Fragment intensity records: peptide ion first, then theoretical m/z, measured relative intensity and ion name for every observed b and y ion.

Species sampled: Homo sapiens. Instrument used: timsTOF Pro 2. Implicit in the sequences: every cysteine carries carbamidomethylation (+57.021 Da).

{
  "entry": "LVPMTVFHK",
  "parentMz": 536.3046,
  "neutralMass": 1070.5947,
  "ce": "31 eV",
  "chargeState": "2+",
  "productMz": [284.172, 431.240, 530.309, 631.356, 762.397, 859.449],
  "height": [999, 599, 264, 256, 216, 567],
  "assignment": ["y2", "y3", "y4", "y5", "y6", "y7"]
}

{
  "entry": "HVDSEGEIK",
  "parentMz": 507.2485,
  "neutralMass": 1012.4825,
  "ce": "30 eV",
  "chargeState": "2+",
  "productMz": [237.135, 260.197, 352.162, 389.239, 439.194, 446.261, 568.236, 575.304, 625.258, 662.336, 754.300, 777.362, 867.384, 876.431],
  "height": [406, 275, 227, 209, 140, 179, 310, 100, 493, 319, 999, 833, 179, 441],
  "assignment": ["b2", "y2", "b3", "y3", "b4", "y4", "b5", "y5", "b6", "y6", "b7", "y7", "b8", "y8"]
}

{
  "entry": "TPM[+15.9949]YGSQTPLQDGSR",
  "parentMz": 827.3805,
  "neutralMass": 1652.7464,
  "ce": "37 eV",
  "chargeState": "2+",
  "productMz": [319.172, 434.199, 509.206, 566.228, 772.395, 873.442, 882.366, 1001.501, 1088.533, 1145.555],
  "height": [999, 824, 333, 460, 571, 317, 650, 159, 365, 206],
  "assignment": ["y3", "y4", "b4", "b5", "y7", "y8", "b8", "y9", "y10", "y11"]
}

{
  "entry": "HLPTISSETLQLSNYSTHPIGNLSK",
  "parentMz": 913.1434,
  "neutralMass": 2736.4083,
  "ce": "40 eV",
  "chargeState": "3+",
  "productMz": [251.150, 347.229, 449.251, 461.272, 483.748, 518.293, 527.288, 562.335, 604.320, 608.820, 709.357, 728.430, 761.399, 842.931, 865.489, 966.489, 966.537, 1005.500, 1053.569, 1079.573, 1088.548, 1110.568, 1207.632, 1244.140, 1300.682, 1417.707],
  "height": [999, 413, 431, 405, 370, 396, 353, 405, 396, 491, 525, 715, 95, 431, 95, 207, 241, 405, 86, 293, 103, 396, 370, 396, 198, 86],
  "assignment": ["b2", "y3", "b4", "y4", "b9^2", "y5", "y10^2", "b5", "b11^2", "y11^2", "y13^2", "y7", "b14^2", "b15^2", "y8", "b9", "y9", "b18^2", "y10", "b10", "y20^2", "b20^2", "b11", "y23^2", "y24^2", "y13"]
}

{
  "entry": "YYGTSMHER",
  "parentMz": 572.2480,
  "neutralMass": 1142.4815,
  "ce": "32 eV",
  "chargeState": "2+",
  "productMz": [304.162, 327.134, 384.155, 441.220, 572.235, 572.261, 659.293, 760.341, 817.362, 980.425],
  "height": [235, 295, 495, 573, 408, 365, 478, 330, 999, 365],
  "assignment": ["y2", "b2", "b3", "y3", "b5", "y4", "y5", "y6", "y7", "y8"]
}

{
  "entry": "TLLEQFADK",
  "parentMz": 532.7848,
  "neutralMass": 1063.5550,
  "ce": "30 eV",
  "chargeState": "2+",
  "productMz": [215.139, 262.140, 328.223, 333.177, 457.266, 480.245, 608.304, 737.346, 850.430, 963.515],
  "height": [235, 235, 106, 120, 110, 520, 764, 958, 999, 51],
  "assignment": ["b2", "y2", "b3", "y3", "b4", "y4", "y5", "y6", "y7", "y8"]
}

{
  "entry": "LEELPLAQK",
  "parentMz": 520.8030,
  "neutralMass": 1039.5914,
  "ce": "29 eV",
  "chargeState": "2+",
  "productMz": [243.134, 275.171, 346.208, 372.177, 459.293, 556.345, 669.429, 798.472, 927.515],
  "height": [155, 371, 150, 287, 245, 999, 437, 341, 144],
  "assignment": ["b2", "y2", "y3", "b3", "y4", "y5", "y6", "y7", "y8"]
}